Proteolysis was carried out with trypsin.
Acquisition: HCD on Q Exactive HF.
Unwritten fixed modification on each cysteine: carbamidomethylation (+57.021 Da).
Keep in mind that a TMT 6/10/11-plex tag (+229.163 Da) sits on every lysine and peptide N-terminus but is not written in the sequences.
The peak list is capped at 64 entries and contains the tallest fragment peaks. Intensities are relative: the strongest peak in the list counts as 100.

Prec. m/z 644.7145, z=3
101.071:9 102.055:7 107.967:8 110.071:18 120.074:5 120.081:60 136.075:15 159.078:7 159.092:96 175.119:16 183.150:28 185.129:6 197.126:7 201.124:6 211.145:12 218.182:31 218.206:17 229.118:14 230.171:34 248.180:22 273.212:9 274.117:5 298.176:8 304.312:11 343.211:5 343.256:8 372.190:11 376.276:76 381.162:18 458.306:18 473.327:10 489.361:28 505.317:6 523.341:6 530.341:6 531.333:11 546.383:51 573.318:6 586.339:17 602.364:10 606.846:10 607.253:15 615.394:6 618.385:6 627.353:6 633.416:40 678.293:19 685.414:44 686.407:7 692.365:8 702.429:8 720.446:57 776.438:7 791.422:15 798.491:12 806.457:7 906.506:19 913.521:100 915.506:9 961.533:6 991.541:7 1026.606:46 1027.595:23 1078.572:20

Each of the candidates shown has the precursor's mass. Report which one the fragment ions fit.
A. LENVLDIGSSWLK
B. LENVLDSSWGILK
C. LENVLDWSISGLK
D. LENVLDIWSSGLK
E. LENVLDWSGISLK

The answer is D. Counting the matched b and y ions gives 8 for A, 7 for B, 9 for C, 11 for D and 7 for E.

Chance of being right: 99%
Labelled peaks: 913.52 is b6, 159.09 is Imm-W, 376.28 is y1, 720.45 is y5, 546.38 is y3, 1026.61 is b7, 685.41 is b4, 633.42 is y4, 230.17 is whole tag, 489.36 is y2, 586.34 is b3, 229.12 is int. LD, 798.49 is b5, 702.43 is y5-H2O, 343.26 is b1, 102.06 is Imm-E, 201.12 is int. LD-CO, 274.12 is int. WS